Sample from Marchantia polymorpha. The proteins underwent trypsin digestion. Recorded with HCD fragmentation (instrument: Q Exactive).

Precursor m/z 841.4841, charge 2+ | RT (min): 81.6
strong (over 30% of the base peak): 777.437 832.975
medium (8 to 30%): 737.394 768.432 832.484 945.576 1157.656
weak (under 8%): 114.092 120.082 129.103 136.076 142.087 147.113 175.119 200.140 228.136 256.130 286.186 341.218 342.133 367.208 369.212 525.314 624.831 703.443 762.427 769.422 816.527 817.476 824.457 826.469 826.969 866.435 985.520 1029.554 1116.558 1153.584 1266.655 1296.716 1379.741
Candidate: [+42.0106]-VNIRPDEISSIIRK, probability 99%
Modified residues: acetylation on the N-terminus | Formula: C73H128N22O23 | Calculated monoisotopic mass: 1680.9523 Da | Bond coverage: 11 of 13 | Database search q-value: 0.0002 | Protein: ATP synthase subunit alpha, chloroplastic (atpA, P06283) | Taxon: Marchantia polymorpha | Observed mass: 1680.954 Da
Fragment matches: 114.092 [a1+]; 129.103 [y1-H2O+]; 142.087 [b1+]; 147.113 [y1+]; 228.136 [a2+]; 256.130 [b2+]; 286.186 [y2-NH3+]; 341.218 [a3+]; 369.212 [b3+]; 525.314 [b4+]; 624.831 [b11-H2O++]; 703.443 [y6+]; 737.394 [b6+]; 762.427 [y13-NH3++]; 768.432 [b13++]; 816.527 [y7+]; 832.484 [precursor-H2O++]; 832.975 [precursor-NH3++]; 866.435 [b7+]; 945.576 [y8+]; 1153.584 [b10+]; 1157.656 [y10+]; 1266.655 [b11+]; 1296.716 [y11-NH3+]; 1379.741 [b12+]